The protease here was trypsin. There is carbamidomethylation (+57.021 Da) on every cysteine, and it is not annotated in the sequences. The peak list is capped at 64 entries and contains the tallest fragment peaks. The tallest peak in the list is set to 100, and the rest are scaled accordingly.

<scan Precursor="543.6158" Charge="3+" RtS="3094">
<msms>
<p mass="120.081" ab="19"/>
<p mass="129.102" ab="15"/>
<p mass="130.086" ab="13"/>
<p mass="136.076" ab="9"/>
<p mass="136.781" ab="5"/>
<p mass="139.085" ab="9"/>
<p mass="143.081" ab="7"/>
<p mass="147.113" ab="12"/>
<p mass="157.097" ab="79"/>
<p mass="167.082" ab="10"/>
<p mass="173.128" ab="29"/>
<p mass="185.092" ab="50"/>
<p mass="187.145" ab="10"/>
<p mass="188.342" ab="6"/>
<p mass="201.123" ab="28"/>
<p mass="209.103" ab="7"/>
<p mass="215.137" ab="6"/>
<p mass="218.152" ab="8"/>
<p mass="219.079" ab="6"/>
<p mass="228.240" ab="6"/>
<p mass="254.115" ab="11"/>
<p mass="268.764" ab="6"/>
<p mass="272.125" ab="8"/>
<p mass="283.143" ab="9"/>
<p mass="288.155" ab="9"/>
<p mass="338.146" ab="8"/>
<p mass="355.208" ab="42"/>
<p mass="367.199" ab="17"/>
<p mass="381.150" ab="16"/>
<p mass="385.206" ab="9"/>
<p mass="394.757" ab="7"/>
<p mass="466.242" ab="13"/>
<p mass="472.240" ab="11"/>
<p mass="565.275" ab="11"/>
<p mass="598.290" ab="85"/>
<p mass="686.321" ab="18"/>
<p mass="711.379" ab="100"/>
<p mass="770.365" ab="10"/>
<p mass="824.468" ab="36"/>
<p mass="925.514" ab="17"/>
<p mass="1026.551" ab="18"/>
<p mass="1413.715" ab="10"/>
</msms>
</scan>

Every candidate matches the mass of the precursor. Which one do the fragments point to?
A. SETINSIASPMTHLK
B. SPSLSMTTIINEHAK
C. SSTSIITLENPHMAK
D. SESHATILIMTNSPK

Which one? B, SPSLSMTTIINEHAK.

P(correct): 0.99
What each peak is: 147.11 -> y1, 218.15 -> y2, 355.21 -> y3, 598.29 -> y5, 711.38 -> y6, 824.47 -> y7, 925.51 -> y8, 1026.55 -> y9, 185.09 -> b2, 272.13 -> b3, 385.21 -> b4, 472.24 -> b5, 129.10 -> y1-H2O, 130.09 -> y1-NH3, 201.12 -> y2-NH3, 466.24 -> y4-H2O, 167.08 -> b2-H2O, 254.12 -> b3-H2O, 367.20 -> b4-H2O, 686.32 -> b7-H2O, 157.10 -> a2, 187.15 -> internal-TI-CO, 209.10 -> internal-HA, 215.14 -> internal-TI, 219.08 -> internal-SM, 288.16 -> internal-SLS, 338.15 -> internal-EHA, 381.15 -> internal-NEH